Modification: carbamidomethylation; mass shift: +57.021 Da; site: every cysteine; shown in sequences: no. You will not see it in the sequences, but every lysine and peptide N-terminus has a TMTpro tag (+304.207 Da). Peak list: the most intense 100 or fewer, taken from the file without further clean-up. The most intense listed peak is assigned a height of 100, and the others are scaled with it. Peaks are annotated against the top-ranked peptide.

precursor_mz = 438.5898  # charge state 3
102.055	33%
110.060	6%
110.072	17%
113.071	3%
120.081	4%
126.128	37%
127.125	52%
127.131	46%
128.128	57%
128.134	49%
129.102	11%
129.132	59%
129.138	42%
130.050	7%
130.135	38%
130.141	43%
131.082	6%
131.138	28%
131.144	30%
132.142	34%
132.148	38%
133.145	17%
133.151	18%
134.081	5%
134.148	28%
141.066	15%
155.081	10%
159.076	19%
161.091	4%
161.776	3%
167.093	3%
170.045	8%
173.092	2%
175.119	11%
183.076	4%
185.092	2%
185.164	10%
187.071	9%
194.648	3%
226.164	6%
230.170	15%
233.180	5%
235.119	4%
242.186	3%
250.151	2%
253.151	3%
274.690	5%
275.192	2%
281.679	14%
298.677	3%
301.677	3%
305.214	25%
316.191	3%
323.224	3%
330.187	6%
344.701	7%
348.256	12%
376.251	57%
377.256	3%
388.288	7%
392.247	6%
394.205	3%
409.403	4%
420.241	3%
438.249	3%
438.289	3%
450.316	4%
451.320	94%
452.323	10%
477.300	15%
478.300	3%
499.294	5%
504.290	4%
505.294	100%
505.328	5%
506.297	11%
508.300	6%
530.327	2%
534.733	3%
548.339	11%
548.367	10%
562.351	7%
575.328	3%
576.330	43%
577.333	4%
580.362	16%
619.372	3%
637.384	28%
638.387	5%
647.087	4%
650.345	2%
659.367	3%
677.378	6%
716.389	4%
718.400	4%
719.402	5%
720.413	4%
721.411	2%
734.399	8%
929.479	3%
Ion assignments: 102.055 is immonium E, 126.128 is tag reporter, 127.125 is tag reporter, 127.131 is tag reporter, 128.128 is tag reporter, 128.134 is tag reporter, 129.132 is tag reporter, 129.138 is tag reporter, 130.135 is tag reporter, 130.141 is tag reporter, 131.082 is int. TG-CO, 131.138 is tag reporter, 131.144 is tag reporter, 132.142 is tag reporter, 132.148 is tag reporter, 133.145 is tag reporter, 133.151 is tag reporter, 134.148 is tag reporter, 141.066 is int. TG-H2O, 155.081 is int. AT-H2O, 159.076 is int. TG, 173.092 is int. AT, 187.071 is int. GE, 226.164 is y1^2, 281.679 is y2-H2O^2, 305.214 is tag ion, 348.256 is a1, 376.251 is b1, 377.256 is b1 M+1, 451.320 is y1, 452.323 is y1 M+1, 477.300 is a2, 478.300 is a2 M+1, 505.294 is b2, 506.297 is b2 M+1, 548.339 is a3, 562.351 is y2-H2O, 576.330 is b3, 577.333 is b3 M+1, 580.362 is y2, 619.372 is y3-H2O, 637.384 is y3, 638.387 is y3 M+1, 659.367 is b4-H2O, 677.378 is b4, 716.389 is b5-H2O, 734.399 is b5
Match: AEATGEK
Confidence: 0.99
Lower-ranked matches: none found
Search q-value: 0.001
Source protein: High mobility group protein HMGI-C (HMGA2, P52926)
Position in protein: 68-74
Residues the ladder does not order: none

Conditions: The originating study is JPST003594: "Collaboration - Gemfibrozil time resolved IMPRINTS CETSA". Taxon: Homo sapiens. Digested with trypsin. MS/MS on Q Exactive, fragmentation by HCD.